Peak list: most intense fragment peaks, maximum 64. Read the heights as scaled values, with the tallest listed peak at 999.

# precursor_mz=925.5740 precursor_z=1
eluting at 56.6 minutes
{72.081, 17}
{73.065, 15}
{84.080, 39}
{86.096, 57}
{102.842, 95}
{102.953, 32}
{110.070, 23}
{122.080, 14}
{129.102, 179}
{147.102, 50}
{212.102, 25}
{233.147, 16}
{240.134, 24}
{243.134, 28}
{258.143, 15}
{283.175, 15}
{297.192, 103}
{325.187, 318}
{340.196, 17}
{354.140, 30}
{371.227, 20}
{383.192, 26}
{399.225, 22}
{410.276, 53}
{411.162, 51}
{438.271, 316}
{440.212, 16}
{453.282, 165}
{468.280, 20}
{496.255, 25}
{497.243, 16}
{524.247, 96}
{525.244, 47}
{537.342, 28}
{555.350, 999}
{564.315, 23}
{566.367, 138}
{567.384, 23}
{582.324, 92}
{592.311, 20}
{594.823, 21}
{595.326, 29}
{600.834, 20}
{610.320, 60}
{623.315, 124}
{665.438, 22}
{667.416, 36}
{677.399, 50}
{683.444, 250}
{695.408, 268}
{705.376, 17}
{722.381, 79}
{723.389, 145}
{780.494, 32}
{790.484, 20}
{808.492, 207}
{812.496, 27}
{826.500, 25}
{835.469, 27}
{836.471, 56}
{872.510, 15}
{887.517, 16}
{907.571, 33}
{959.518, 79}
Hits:
1. IEKPGGIIV (99%)
Modified residues: none
Formula: C43H76N10O12
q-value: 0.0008
Peaks accounted for:
| m/z | ion |
|---|---|
| 555.350 | y6+ |
| 325.187 | internal PGGI |
| 438.271 | internal PGGII |
| 695.408 | b7+ |
| 683.444 | y7+ |
| 808.492 | b8+ |
| 582.324 | b6+ |
| 86.096 | imm. L/I |
| 677.399 | b7-H2O+ |
| 84.080 | imm. K-NH3 |
| 667.416 | a7+ |
| 780.494 | a8+ |
| 243.134 | b2+ |
| 812.496 | y8+ |
| 212.102 | internal PGG |
| 240.134 | internal EK-H2O |
| 564.315 | b6-H2O+ |
| 790.484 | b8-H2O+ |
| 371.227 | b3+ |
| 468.280 | b4+ |
| 72.081 | imm. V |
| 340.196 | internal KPGG |
| 283.175 | internal KPG |
| 258.143 | internal EK |
Probably co-isolated: SEHGLVVIA, charge 1, m/z 924.52; its peaks: b3+ 354.140, b4+ 411.162, b5+ 524.247, b6+ 623.315, b7+ 722.381, b8+ 835.469

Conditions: Organism of origin: Homo sapiens. Digestion enzyme: none used. Note that the data were acquired on Q Exactive with HCD fragmentation.